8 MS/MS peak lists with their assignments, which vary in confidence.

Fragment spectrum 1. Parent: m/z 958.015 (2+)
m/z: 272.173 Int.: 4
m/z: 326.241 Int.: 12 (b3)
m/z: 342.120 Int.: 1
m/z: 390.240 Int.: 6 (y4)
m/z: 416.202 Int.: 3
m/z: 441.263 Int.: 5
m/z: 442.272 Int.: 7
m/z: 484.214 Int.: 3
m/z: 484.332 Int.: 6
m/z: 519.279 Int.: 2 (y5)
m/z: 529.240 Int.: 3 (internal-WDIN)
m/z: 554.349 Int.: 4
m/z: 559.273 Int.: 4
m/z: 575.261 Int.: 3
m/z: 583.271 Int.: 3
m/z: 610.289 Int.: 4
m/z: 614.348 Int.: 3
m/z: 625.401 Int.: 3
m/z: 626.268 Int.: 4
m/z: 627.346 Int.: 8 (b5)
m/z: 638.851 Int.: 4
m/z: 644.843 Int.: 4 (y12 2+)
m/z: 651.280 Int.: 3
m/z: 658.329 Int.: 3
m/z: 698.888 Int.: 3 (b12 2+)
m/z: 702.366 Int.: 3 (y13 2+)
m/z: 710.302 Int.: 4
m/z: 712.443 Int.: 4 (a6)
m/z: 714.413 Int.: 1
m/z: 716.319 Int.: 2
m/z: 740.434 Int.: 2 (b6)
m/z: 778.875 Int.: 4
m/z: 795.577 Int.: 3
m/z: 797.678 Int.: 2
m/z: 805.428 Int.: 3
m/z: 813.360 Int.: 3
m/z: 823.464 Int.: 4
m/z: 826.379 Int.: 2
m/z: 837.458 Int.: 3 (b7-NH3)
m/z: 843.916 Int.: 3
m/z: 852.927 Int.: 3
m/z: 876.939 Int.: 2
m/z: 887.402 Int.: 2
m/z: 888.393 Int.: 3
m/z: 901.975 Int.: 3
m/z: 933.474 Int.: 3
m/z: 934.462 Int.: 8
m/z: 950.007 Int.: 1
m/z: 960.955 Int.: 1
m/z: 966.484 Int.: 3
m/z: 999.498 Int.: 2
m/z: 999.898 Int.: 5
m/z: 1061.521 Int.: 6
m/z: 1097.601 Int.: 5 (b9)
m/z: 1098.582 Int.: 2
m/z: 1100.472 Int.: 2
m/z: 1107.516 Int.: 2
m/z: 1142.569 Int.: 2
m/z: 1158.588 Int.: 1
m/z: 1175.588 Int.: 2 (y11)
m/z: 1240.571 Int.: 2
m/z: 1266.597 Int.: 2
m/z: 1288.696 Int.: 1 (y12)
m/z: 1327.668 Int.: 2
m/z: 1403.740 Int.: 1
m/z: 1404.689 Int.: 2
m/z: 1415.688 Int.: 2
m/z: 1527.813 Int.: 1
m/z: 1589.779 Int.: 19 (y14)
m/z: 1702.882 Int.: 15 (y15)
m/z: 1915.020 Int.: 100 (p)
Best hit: LVLWDINKN(+0.98)GIEETAAK
Reliability: 90%
Close rivals: LVLWDIN(+0.98)KNGIEETAAK - 10%
Protein: Estradiol 17-beta-dehydrogenase 11 (Hsd17b11, Q9EQ06)

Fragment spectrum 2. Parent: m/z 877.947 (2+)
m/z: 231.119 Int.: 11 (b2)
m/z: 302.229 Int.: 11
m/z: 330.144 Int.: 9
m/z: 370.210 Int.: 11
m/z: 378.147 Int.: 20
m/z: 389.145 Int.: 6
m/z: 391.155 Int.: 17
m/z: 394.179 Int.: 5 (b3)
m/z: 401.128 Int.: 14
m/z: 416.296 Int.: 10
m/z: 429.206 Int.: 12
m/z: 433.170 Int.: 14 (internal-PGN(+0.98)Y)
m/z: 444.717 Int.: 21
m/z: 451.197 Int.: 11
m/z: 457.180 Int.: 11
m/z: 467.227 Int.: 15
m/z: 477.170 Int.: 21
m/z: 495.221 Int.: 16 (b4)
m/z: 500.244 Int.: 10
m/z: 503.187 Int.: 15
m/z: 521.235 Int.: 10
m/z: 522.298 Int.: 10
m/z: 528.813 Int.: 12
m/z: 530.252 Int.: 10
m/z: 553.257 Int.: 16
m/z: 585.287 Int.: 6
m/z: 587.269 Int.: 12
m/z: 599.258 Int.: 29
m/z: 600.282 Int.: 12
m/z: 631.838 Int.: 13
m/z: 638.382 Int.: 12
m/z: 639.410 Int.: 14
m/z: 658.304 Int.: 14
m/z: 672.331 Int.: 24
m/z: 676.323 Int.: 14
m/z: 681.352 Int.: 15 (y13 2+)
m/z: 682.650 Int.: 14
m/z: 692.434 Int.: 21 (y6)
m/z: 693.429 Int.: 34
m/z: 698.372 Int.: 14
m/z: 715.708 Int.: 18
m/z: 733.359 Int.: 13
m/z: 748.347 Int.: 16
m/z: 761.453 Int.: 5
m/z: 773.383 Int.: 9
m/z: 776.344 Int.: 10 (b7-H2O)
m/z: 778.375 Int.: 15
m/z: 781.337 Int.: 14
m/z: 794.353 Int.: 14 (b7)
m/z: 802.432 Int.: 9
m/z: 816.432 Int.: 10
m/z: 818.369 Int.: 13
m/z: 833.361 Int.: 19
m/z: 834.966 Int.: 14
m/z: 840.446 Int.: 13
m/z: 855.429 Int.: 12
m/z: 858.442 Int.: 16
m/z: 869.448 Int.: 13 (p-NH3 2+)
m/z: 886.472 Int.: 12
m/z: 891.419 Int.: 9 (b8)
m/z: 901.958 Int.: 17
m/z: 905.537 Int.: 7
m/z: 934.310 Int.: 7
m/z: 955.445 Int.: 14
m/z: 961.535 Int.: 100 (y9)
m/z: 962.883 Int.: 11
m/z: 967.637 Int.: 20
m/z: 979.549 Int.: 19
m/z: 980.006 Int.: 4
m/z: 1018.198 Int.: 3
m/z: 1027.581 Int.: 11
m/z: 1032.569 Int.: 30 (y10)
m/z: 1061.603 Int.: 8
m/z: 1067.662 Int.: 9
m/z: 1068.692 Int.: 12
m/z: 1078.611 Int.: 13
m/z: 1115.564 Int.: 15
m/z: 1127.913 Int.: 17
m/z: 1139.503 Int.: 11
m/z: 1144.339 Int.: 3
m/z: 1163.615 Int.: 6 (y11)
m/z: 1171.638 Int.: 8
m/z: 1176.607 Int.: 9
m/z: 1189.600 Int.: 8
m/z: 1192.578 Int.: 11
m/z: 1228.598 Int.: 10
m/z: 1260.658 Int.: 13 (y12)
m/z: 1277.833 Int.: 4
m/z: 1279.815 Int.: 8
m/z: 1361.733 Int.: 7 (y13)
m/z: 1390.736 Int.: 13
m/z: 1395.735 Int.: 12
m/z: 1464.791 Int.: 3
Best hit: VMYTPMAPGN(+0.98)YLIGVK
Reliability: 95%
Close rivals: -
Protein: Filamin-B (Flnb, Q80X90)

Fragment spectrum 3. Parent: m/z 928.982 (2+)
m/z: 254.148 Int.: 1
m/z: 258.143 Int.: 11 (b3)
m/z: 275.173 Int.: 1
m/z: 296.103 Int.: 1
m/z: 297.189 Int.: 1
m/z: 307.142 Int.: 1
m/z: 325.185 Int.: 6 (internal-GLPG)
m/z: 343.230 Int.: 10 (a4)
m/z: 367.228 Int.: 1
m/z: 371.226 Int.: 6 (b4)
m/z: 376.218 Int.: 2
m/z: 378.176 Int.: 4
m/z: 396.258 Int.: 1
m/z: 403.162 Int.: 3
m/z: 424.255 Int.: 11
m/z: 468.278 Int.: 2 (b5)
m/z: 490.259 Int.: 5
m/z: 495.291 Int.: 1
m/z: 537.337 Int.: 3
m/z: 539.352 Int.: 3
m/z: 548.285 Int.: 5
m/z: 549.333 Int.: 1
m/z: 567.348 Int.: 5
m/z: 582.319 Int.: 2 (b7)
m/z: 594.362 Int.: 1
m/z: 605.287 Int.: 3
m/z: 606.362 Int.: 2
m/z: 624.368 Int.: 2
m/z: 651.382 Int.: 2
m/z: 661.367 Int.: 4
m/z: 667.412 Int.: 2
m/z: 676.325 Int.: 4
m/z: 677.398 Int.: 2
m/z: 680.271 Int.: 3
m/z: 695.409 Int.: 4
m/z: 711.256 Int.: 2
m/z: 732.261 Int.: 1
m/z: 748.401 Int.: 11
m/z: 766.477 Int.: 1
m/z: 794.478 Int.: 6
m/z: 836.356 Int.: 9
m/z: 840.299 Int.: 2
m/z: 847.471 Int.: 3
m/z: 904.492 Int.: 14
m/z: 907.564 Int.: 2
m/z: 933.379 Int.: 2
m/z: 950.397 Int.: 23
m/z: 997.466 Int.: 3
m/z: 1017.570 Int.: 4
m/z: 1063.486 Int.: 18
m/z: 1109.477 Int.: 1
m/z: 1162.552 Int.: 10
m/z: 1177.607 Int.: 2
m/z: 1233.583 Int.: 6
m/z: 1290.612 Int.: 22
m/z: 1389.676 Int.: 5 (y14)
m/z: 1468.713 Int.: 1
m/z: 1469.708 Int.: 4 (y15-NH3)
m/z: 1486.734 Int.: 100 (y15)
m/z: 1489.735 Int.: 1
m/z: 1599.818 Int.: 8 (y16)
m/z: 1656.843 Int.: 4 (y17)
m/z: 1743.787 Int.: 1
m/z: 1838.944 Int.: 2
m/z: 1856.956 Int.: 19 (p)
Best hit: LSGLPGGVGQWATSSGARR
Reliability: 75%
Close rivals: other - 25%

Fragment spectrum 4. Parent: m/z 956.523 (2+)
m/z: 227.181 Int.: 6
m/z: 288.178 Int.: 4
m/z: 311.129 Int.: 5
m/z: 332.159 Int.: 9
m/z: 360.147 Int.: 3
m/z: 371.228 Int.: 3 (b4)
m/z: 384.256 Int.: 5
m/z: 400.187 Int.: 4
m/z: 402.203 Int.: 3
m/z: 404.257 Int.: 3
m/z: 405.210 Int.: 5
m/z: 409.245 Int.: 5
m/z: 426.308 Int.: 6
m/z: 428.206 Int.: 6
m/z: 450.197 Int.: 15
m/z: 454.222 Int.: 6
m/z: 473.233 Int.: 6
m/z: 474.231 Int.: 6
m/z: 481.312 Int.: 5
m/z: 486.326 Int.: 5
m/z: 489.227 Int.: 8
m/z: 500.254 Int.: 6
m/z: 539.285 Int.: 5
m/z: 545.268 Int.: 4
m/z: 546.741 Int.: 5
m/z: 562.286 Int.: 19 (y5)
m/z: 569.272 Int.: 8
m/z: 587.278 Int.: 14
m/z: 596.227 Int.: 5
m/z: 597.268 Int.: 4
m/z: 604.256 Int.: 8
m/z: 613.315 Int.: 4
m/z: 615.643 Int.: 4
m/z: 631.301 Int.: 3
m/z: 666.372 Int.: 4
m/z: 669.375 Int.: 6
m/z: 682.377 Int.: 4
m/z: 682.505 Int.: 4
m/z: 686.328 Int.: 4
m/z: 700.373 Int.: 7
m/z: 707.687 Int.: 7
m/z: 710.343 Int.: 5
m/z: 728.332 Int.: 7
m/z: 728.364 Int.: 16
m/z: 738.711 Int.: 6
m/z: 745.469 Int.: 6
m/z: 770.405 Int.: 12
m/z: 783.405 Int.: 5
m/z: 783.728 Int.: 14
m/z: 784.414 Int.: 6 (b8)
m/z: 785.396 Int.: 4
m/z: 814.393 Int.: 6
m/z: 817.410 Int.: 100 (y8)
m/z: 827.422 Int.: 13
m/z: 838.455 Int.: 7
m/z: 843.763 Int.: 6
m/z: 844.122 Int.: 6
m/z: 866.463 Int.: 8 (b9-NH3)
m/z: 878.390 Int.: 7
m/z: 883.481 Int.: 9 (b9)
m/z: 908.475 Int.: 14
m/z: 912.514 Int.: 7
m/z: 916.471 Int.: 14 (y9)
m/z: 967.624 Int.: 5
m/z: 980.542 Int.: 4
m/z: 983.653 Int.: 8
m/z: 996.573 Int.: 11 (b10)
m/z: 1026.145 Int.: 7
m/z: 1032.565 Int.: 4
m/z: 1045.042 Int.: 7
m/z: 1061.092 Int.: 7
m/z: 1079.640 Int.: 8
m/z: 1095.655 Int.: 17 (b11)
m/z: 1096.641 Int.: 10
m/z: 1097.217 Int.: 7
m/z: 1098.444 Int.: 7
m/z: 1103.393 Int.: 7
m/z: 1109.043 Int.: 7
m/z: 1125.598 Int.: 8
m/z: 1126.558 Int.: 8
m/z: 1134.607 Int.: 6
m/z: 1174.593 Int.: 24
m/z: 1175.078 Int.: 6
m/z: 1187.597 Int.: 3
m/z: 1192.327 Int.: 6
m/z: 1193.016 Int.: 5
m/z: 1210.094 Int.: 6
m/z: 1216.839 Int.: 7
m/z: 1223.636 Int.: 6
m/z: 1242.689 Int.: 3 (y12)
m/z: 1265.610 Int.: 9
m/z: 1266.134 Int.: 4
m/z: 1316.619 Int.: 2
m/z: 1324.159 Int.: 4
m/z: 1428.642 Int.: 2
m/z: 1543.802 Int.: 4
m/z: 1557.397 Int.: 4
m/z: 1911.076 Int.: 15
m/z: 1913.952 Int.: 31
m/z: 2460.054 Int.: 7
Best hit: GTVLLADNVIVPGTPDFLA
Reliability: 85%
Close rivals: other - 15%
Protein: Catechol O-methyltransferase (Comt, O88587); Specificity: one end was not made by the enzyme

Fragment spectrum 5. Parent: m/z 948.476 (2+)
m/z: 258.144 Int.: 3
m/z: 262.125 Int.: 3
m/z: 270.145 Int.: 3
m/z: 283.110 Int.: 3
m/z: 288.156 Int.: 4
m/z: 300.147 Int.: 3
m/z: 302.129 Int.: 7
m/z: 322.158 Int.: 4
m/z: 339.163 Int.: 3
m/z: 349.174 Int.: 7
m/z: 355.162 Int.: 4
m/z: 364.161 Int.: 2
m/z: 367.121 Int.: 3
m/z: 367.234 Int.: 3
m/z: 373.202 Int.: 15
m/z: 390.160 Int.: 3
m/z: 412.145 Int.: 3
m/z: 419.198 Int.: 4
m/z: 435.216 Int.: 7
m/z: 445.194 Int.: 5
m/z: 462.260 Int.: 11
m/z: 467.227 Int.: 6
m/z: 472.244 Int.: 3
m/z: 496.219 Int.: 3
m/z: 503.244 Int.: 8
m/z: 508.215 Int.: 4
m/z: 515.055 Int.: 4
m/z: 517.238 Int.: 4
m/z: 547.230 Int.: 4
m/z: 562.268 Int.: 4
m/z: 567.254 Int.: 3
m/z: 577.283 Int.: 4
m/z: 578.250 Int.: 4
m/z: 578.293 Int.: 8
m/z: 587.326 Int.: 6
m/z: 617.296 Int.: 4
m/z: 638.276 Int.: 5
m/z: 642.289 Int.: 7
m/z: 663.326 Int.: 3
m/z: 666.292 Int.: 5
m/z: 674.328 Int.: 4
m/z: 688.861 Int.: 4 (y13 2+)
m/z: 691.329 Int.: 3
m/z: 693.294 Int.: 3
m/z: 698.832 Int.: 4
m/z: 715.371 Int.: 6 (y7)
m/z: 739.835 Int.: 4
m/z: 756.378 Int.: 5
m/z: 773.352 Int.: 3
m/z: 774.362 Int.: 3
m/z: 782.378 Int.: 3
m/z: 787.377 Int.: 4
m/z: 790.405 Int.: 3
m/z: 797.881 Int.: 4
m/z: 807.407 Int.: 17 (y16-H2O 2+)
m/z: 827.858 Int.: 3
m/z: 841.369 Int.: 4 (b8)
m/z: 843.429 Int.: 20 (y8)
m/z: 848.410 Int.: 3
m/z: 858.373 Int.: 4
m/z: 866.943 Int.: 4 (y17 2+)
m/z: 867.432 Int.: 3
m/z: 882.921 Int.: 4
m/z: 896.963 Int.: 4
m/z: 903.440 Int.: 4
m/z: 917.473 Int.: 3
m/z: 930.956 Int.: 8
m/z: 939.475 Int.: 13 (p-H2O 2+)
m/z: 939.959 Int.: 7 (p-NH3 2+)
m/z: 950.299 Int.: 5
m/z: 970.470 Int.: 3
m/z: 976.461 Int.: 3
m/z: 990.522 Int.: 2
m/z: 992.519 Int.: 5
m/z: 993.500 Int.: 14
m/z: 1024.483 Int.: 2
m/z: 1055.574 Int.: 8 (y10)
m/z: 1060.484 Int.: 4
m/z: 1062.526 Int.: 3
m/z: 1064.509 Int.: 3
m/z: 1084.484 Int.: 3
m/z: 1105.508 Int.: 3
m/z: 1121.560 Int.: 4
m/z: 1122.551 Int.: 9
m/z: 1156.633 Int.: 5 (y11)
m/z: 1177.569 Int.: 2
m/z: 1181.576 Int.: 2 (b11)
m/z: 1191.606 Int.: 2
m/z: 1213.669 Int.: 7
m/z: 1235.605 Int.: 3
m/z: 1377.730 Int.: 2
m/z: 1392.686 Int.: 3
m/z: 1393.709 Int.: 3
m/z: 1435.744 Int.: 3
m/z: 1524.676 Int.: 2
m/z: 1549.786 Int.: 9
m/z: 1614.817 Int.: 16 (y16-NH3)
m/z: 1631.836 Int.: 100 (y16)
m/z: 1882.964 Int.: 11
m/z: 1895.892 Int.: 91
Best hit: YTPTGYGTLVQEGGSPIR
Reliability: 80%
Close rivals: other - 20%

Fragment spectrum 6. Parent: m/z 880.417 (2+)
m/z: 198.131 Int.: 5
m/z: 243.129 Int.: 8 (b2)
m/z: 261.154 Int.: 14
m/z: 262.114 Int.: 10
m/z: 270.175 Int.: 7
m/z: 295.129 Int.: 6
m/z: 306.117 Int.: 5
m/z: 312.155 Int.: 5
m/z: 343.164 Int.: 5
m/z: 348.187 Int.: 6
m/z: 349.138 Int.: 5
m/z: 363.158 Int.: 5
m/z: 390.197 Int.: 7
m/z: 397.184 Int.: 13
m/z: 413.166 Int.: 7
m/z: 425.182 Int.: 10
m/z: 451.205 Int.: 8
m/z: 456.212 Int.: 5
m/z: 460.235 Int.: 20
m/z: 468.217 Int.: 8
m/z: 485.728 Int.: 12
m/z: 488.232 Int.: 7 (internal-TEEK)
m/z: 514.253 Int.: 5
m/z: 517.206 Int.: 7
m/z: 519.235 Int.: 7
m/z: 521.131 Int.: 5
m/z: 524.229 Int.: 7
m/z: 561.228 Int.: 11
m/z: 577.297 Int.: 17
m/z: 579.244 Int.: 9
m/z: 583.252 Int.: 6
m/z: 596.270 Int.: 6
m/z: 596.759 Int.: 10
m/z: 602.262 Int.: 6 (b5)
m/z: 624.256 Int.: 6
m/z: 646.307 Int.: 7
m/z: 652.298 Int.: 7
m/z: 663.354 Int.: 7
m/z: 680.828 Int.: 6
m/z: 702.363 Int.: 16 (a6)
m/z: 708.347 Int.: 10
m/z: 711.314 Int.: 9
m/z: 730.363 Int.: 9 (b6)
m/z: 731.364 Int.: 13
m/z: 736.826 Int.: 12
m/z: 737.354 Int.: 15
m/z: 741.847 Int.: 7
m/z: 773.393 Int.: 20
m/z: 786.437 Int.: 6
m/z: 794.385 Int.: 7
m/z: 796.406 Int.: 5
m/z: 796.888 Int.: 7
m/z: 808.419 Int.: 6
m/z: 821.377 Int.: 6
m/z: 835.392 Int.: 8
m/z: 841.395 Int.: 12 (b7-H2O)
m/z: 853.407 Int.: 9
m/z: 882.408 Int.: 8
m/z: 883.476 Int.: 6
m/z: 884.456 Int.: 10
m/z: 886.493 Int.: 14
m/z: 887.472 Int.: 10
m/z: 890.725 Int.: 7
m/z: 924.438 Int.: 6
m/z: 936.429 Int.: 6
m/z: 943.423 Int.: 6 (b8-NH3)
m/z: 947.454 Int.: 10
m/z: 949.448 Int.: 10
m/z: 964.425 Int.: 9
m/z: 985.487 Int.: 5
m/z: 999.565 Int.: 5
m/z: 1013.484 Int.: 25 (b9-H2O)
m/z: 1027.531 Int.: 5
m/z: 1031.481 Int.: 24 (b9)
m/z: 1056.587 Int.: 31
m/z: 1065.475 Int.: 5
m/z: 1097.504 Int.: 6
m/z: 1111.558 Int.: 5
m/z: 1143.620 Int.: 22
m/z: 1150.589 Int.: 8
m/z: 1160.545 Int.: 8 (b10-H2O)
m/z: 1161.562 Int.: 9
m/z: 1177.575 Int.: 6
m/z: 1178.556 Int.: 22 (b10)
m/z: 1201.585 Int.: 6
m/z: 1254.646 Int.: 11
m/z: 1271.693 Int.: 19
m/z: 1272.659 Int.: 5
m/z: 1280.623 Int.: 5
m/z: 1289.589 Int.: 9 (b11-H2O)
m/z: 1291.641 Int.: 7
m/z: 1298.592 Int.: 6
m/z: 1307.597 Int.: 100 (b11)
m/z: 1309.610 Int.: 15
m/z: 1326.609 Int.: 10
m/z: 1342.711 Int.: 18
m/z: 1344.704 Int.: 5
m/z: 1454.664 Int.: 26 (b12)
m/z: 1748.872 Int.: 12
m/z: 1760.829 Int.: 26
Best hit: ELTEEKETAFEFLSS
Reliability: 99%
Close rivals: -
Protein: Malate dehydrogenase, cytoplasmic (Mdh1, P14152); Specificity: one end was not made by the enzyme

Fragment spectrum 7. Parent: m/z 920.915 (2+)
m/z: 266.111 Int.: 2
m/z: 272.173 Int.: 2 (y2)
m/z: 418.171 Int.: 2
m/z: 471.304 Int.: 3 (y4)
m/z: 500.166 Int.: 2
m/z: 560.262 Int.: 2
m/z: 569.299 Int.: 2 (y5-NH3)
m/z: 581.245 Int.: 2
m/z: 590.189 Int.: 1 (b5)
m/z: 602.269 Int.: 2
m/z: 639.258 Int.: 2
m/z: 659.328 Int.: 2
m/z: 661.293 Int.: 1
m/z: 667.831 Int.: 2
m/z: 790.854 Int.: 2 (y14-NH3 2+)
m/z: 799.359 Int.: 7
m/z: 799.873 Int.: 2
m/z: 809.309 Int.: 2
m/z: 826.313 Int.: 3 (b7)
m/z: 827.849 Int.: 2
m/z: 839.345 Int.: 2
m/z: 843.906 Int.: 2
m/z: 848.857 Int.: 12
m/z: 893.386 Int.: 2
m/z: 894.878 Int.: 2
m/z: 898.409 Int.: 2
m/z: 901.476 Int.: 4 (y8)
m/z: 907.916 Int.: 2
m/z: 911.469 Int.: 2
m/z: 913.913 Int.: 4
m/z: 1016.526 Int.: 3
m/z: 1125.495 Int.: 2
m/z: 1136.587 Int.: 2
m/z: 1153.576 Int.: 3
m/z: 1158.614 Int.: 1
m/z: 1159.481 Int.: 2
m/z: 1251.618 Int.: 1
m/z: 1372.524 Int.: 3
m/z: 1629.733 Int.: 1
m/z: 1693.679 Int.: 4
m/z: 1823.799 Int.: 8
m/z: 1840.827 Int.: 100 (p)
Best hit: DQC(+57.02)GEVHNSVEDAKPR
Reliability: 85%
Close rivals: other - 15%
Protein: Serine peptidase inhibitor, Kazal type 5 (Spink5, Q148R4)

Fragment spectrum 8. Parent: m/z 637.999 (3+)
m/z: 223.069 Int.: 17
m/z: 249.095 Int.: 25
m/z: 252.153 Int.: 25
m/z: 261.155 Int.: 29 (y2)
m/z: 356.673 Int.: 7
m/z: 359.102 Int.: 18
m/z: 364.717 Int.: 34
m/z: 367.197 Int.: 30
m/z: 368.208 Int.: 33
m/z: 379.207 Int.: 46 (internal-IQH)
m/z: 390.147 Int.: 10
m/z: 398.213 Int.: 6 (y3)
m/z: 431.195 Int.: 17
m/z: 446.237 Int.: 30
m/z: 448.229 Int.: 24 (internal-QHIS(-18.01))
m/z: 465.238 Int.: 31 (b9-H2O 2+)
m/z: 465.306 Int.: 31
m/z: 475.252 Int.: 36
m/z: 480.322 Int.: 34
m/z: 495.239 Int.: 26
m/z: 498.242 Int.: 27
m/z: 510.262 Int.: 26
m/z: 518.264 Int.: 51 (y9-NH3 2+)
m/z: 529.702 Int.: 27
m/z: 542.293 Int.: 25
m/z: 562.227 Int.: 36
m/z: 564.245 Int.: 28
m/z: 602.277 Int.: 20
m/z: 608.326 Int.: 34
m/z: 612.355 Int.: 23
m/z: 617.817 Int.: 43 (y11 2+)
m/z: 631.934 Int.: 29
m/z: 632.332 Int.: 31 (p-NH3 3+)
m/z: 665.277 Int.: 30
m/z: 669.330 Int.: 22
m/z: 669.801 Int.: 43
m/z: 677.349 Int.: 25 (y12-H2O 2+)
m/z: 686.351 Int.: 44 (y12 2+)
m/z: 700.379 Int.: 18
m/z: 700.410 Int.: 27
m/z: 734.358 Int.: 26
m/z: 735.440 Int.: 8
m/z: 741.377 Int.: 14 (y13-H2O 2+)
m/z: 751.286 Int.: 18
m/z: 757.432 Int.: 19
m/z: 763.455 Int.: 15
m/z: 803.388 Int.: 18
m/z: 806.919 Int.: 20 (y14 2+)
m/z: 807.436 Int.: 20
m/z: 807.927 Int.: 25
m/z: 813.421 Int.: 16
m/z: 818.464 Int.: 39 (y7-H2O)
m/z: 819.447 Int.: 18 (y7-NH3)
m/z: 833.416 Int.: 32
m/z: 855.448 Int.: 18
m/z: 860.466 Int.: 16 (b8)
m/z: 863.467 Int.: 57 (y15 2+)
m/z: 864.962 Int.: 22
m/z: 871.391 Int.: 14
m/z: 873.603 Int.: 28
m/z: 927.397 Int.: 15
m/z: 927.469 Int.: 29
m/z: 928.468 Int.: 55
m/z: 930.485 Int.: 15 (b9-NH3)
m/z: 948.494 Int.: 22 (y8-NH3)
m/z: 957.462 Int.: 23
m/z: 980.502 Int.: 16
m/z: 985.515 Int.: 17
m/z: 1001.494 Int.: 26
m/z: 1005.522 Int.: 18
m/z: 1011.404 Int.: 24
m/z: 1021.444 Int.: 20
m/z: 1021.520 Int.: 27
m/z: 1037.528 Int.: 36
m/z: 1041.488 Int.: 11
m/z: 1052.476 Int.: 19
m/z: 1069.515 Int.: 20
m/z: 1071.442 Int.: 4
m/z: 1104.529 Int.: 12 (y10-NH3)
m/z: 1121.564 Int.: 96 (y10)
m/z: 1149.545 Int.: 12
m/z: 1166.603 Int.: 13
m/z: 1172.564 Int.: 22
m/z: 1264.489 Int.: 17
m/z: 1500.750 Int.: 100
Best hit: GELIQHIS(-18.01)SEEPVLHNK
Reliability: 30%
Close rivals: GELIQHISS(-18.01)EEPVLHNK - 25%; GELIQHISSE(-18.01)EPVLHNK - 15%; GELIQHISSEE(-18.01)PVLHNK - 15%
Protein: L-lactate dehydrogenase (Ldhal6b, Q8BVP2)

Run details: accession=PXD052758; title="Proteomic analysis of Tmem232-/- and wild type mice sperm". Organism(s): Mus musculus. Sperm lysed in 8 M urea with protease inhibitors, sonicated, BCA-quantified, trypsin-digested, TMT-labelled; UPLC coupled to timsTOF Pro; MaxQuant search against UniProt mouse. Enzymatic digestion was performed using trypsin. Tandem mass spectra were obtained on timsTOF Pro. Fragment peaks have been charge-reduced to 1+ wherever their charge could be determined.